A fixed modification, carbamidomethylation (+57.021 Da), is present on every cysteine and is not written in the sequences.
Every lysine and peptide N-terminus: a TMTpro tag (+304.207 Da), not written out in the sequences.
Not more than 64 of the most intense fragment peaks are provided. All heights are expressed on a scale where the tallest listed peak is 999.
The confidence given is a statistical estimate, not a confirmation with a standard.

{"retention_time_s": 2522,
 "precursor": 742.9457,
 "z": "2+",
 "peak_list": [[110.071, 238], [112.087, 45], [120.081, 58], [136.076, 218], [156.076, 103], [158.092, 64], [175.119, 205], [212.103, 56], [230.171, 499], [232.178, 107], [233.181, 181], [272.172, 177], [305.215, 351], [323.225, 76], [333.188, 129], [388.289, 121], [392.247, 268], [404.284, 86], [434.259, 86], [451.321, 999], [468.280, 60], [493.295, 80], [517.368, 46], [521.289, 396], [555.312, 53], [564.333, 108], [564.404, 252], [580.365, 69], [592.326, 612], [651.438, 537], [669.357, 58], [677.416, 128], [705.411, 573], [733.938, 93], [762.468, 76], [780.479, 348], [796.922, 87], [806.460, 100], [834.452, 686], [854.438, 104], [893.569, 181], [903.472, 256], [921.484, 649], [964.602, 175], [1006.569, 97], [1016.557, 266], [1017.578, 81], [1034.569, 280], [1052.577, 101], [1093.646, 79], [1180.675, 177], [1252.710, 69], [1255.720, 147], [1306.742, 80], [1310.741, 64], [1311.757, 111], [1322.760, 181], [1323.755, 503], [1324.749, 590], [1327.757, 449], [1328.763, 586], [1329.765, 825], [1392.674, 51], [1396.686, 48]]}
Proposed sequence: SEALESIK
ID confidence: 99%
Modifications: only the fixed ones
Monoisotopic mass: 1483.8743 Da
Precursor mass error: +1.7 ppm
Matched intensity: 52%
Protein: Early endosome antigen 1 (EEA1, Q15075)
Residues: 792-799
Fragment annotation:
m/z 451.32: y1
m/z 564.40: y2
m/z 651.44: y3
m/z 780.48: y4
m/z 893.57: y5
m/z 964.60: y6
m/z 1093.65: y7
m/z 392.25: b1
m/z 521.29: b2
m/z 592.33: b3
m/z 705.41: b4
m/z 834.45: b5
m/z 921.48: b6
m/z 1034.57: b7
m/z 762.47: y4-18
m/z 903.47: b6-18
m/z 1016.56: b7-18
m/z 493.30: a2
m/z 564.33: a3
m/z 677.42: a4
m/z 806.46: a5
m/z 1006.57: a7
m/z 733.94: p-18(2+)
m/z 305.22: whole tag

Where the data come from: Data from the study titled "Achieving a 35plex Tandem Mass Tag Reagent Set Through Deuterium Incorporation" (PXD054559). Biological source: Homo sapiens. Recorded for this sample: material: cells. The proteins had been digested by trypsin. Fragmentation method: HCD.